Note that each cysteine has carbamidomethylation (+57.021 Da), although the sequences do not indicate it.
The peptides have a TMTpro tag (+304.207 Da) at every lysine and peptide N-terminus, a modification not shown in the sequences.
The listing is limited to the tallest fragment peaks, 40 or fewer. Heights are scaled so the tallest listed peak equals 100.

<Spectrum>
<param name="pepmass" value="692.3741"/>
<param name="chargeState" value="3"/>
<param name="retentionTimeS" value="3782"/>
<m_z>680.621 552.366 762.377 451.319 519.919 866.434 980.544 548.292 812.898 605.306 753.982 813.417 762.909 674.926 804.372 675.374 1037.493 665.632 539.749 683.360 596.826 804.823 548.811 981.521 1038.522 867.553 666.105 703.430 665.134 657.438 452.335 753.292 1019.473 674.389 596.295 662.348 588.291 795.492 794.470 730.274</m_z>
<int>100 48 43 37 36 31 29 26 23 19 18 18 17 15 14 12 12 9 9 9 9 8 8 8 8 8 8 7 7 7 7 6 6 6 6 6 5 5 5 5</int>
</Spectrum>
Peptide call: VADLYNGPM[Oxidation]NQTK
Confidence in the match: 99%
Modified residues: oxidation on M9; Molecular formula: C78[13C]14H149N19[15N]4O28S; Monoisotopic mass: 2074.1014 Da; Mass error: -0.5 ppm; Bonds covered: 6 of 12; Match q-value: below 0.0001; Neutral mass: 2074.100 Da; Stretches of unproven order: V1-L4, G7-M9, N10-Q11
Annotated peaks: 451.32 [y1], 548.29 [y7 2+], 552.37 [y2], 605.31 [y8 2+], 703.43 [b4], 794.47 [y4], 980.54 [b6]

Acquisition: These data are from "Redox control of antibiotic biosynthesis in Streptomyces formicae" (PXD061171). Organism: Streptomyces formicae. Conditions of this sample: material: whole-cell biomass; medium: SFM agar; time: 5 days growth. The peptides come from proteins digested with trypsin. These are CID spectra acquired on Orbitrap Eclipse.